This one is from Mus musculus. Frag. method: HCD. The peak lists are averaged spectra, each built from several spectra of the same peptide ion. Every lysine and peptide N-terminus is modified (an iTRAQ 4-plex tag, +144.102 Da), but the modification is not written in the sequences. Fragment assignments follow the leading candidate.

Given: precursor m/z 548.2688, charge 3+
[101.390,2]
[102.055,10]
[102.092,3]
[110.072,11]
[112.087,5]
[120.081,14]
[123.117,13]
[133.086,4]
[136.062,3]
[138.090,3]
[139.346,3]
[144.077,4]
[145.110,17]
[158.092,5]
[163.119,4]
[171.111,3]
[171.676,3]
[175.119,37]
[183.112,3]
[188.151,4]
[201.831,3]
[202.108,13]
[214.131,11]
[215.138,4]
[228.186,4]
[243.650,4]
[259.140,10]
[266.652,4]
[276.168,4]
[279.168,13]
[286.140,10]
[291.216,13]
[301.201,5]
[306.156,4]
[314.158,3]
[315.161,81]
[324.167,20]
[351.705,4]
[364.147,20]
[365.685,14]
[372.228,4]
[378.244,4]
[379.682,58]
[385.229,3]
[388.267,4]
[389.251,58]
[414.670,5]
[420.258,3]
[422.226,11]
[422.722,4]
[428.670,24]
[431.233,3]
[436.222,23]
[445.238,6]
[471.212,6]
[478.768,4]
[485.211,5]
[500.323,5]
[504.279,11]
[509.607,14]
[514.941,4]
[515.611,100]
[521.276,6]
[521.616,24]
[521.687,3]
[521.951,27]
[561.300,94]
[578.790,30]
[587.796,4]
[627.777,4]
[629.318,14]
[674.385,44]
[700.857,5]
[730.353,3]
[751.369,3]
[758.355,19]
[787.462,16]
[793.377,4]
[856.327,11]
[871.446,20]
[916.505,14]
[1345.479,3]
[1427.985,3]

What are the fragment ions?
  102.055 Imm-E
  112.087 Imm-R-NH3
  145.110 whole tag
  158.092 y1-NH3
  171.111 LG internal
  175.119 y1
  214.131 b3-H3PO4^2
  215.138 LT internal
  259.140 y2-NH3
  276.168 y2
  286.140 LGD internal
  315.161 b5-H3PO4^2
  364.147 b5^2
  372.228 y3-NH3
  379.682 b6-H3PO4^2
  385.229 y7-H2O^2
  389.251 y3
  428.670 b6^2
  436.222 b7-H3PO4^2
  485.211 b7^2
  504.279 y4
  515.611 parent-H3PO4^3
  521.276 b9-H3PO4^2
  561.300 y5
  578.790 b10-H3PO4^2
  627.777 b10^2
  629.318 b5-H3PO4
  674.385 y6
  758.355 b6-H3PO4
  787.462 y7
  856.327 b6
  871.446 b7-H3PO4
  916.505 y8

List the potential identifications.
GS(ph)RSDELLGDLTR
Confidence: 90%
Close rivals: GSRS(ph)DELLGDLTR [10%]

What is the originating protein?
Pleckstrin homology-like domain family B member 2 (Phldb2, Q8K1N2), residues 533 to 545.

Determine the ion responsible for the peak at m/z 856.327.
The peak at m/z 856.327 comes from b6, that is, the first 6 residues (GSRSDE), charge 1+.